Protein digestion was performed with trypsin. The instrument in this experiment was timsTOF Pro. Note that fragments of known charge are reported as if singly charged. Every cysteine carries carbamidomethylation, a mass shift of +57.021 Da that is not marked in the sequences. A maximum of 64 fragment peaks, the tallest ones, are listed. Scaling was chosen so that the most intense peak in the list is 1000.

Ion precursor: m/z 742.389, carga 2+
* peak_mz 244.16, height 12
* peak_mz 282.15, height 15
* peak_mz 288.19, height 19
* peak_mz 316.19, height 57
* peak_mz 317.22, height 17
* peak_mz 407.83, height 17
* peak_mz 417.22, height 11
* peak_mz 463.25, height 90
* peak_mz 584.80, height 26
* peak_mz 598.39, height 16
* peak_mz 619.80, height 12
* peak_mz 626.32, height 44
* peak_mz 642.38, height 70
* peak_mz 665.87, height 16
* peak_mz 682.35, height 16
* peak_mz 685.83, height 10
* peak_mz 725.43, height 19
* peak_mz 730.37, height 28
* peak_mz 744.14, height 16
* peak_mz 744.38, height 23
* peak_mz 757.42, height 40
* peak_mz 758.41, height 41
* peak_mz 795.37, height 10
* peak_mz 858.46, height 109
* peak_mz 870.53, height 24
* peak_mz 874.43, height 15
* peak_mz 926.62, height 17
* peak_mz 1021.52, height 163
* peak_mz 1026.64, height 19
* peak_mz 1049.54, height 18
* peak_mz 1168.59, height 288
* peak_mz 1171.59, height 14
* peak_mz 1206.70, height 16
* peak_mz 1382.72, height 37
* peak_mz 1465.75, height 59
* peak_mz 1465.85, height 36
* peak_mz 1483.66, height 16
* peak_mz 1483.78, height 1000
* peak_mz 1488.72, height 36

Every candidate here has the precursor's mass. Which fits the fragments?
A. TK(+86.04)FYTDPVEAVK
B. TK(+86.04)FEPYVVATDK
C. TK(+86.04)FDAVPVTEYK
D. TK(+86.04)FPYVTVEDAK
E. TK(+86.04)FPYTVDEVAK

Selected: A, TK(+86.04)FYTDPVEAVK. Matched ions (b and y): 12 for A, 6 for B, 6 for C, 6 for D and 7 for E.

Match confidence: strong, 90%
Fragment assignments: 288.19 a_2; 316.19 b_2; 317.22 y_3; 463.25 b_3; 584.80 y_10++; 619.80 b_10++; 626.32 b_4; 642.38 y_6; 757.42 y_7; 858.46 y_8; 1021.52 y_9; 1168.59 y_10; 1382.72 y_11; 1483.78 p